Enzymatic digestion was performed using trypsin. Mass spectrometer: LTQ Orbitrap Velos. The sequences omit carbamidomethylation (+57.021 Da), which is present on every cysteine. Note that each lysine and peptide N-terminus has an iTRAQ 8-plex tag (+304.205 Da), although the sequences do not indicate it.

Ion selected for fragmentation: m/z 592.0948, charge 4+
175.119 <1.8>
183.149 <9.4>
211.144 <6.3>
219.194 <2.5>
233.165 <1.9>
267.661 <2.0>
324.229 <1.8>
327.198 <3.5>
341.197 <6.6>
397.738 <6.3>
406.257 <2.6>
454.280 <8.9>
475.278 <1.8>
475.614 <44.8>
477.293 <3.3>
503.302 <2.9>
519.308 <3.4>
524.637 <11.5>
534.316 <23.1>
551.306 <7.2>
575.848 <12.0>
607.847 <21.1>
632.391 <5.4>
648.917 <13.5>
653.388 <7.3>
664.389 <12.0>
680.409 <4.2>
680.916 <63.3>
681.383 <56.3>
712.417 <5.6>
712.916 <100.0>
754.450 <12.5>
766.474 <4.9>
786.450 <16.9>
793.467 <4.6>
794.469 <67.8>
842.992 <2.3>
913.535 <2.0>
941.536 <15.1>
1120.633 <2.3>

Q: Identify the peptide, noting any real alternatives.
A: TAGFLFPIIM[Oxidation]SM[Oxidation]IKR, 0.99

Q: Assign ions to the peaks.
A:
| m/z | ion |
|---|---|
| 175.119 | y1 |
| 183.149 | internal-PI-CO |
| 211.144 | internal-PI |
| 324.229 | internal-PII |
| 406.257 | b1 |
| 475.614 | y9(3+) |
| 477.293 | b2 |
| 519.308 | y6-CH4SO(2+) |
| 524.637 | y10(3+) |
| 534.316 | b3 |
| 551.306 | y6(2+) |
| 575.848 | y7-CH4SO(2+) |
| 607.847 | y7(2+) |
| 632.391 | y8-CH4SO(2+) |
| 653.388 | a4 |
| 664.389 | y8(2+) |
| 680.916 | y9-CH4SO(2+) |
| 681.383 | b4 |
| 712.916 | y9(2+) |
| 754.450 | y10-CH4SO(2+) |
| 766.474 | a5 |
| 786.450 | y10(2+) |
| 794.469 | b5 |
| 842.992 | y11(2+) |
| 941.536 | b6 |

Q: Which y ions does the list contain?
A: y1, y6, y7, y8, y9, y10 and y11.

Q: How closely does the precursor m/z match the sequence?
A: The theoretical m/z is 592.0953, which gives an error of -0.9 ppm.

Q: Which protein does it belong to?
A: RNA helicase (PTTT1_LOCUS12444, A0A8J9X0P2), residues 110 to 124.